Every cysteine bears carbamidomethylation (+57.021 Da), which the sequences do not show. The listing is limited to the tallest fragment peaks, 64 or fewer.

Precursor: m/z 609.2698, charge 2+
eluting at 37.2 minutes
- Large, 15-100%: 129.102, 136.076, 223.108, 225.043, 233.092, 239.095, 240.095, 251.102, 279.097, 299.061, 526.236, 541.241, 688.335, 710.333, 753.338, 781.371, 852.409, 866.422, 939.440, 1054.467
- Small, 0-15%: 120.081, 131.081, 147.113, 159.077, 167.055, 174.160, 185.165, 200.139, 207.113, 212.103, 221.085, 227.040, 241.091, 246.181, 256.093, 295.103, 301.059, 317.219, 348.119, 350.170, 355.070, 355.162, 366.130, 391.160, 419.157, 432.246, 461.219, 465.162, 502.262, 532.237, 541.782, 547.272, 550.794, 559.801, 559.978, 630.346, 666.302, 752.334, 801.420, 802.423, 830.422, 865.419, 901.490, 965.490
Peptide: YDSAAYDDAVK, very high
PTMs: none
Calculated mass: 1216.5248 Da
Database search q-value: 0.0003
Stretches of unproven order: none
What each peak is: 136.076 -> imm Y | 251.102 -> a2+ | 939.440 -> y9+ | 781.371 -> y7+ | 279.097 -> b2+ | 710.333 -> y6+ | 852.409 -> y8+ | 1054.467 -> y10+ | 129.102 -> y1-H2O+ | 317.219 -> y3+ | 366.130 -> b3+ | 348.119 -> b3-H2O+ | 147.113 -> y1+ | 547.272 -> y5+ | 419.157 -> b4-H2O+ | 432.246 -> y4+ | 159.077 -> SA internal | 246.181 -> y2+ | 465.162 -> AYDD internal | 131.081 -> SA-CO internal | 461.219 -> y9-H2O++

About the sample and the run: Protease: trypsin. Mass spectrometer used: Q Exactive HF.